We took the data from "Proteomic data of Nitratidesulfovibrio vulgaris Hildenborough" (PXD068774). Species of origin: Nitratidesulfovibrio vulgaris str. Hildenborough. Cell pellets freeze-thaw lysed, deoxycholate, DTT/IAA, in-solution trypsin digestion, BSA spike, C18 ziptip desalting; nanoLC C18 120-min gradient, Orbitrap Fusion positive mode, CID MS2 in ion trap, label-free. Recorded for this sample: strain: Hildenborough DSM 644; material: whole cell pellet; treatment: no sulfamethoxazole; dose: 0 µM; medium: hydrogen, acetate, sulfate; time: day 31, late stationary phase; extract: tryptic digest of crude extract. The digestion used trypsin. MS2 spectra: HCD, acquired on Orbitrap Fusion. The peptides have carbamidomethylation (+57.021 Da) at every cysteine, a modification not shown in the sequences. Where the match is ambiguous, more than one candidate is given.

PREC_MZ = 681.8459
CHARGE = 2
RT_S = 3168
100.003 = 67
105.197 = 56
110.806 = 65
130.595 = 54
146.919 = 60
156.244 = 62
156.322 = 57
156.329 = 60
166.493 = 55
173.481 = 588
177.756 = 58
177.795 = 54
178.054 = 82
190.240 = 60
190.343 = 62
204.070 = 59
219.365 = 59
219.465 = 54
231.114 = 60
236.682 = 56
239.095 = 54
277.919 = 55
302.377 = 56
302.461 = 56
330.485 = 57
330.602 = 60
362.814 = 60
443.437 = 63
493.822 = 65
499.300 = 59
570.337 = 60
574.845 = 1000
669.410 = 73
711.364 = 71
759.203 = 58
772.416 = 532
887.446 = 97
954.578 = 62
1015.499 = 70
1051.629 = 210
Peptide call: FTVQDPCQLVR, probability 90%
Molecular formula: C59H95N17O18S
Theoretical neutral mass: 1361.6762 Da
Share of listed intensity explained: 17%
Backbone bonds with an ion: 3 of 10
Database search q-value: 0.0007
Protein match: Oxidoreductase, selenocysteine-containing (DVU_2471, Q728Y1)
Precursor neutral mass: 1361.677 Da
Assignments:
- b2-H2O, 231.114
- y6, 772.416
- y7, 887.446
- y8, 1015.499
Likely also present: DVPPATLVAGVPAR/2 at m/z 681.89, with y5 499.300, y6 570.337, y10 954.578, y11 1051.629